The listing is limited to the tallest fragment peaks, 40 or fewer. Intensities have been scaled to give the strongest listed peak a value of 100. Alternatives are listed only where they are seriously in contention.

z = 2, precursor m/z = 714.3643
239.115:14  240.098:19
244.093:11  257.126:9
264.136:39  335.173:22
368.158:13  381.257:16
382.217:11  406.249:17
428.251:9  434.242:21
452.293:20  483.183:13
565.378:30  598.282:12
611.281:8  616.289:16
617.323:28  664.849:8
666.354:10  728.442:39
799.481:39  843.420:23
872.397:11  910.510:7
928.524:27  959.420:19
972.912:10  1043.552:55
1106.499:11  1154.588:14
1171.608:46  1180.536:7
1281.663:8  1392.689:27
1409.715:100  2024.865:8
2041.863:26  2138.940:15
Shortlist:
#1 QQQDEAYLASLR[Label:13C(6)]: 99%
Molecular formula: C54[13C]6H96N18O22; Intensity explained: 48%; Backbone bonds with an ion: 8 of 11; Taxon: Homo sapiens
Peak assignments: 1043.552 is y9+; 1171.608 is y10+; 799.481 is y7+; 728.442 is y6+; 565.378 is y5+; 928.524 is y8+; 452.293 is y4+; 240.098 is b2-NH3+; 959.420 is b8-NH3+; 381.257 is y3+; 239.115 is b2-H2O+; 1154.588 is y10-NH3+; 483.183 is b4-NH3+; 368.158 is b3-NH3+; 244.093 is internal QD; 257.126 is b2+; 1281.663 is y11-H2O+; 910.510 is y8-H2O+

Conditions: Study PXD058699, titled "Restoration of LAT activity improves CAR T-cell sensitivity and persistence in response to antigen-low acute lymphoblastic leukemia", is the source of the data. The sample was obtained from Homo sapiens. The protease used was trypsin. The instrument in this experiment was Q Exactive HF-X. The peak lists were processed by MaxQuant, which moves fragments of known charge to their 1+ m/z.